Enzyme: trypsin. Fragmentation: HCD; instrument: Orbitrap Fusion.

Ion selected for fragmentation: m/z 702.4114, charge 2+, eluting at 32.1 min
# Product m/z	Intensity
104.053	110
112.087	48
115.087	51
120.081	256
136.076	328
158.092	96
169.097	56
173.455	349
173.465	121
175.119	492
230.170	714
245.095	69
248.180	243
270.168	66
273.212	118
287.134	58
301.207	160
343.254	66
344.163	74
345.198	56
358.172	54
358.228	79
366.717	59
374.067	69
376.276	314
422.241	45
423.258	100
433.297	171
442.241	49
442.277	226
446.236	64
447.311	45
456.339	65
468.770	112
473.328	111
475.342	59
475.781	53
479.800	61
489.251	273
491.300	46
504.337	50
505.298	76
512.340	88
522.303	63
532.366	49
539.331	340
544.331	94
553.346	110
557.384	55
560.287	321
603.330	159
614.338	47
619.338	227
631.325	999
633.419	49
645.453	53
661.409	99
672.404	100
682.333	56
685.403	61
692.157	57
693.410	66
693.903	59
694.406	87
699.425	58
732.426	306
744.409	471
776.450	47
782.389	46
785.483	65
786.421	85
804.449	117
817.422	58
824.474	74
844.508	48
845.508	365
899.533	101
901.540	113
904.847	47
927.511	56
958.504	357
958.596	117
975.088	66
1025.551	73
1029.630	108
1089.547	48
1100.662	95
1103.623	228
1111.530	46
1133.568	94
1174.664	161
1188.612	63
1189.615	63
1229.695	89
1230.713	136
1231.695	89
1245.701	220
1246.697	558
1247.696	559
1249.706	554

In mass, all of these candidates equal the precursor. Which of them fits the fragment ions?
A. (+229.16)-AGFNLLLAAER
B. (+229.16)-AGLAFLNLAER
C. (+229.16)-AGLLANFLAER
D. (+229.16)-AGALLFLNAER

Answer A: (+229.16)-AGFNLLLAAER. The matched b and y ions number 16 for A, 7 for B, 7 for C and 8 for D.

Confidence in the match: firm
Identified fragments:
112.087,imm R-NH3
120.081,imm F
158.092,y1-NH3
175.119,y1
230.170,cleaved tag
273.212,a1
287.134,y2-NH3
301.207,b1
358.172,y3-NH3
358.228,b2
446.236,y4
505.298,b3
619.338,b4
672.404,y6
693.410,p-H2O++
693.903,p-NH3++
694.406,p-NH3++ M+1
732.426,b5
785.483,y7
845.508,b6
899.533,y8
958.596,b7
1029.630,b8
1100.662,b9
1103.623,y10
1229.695,b10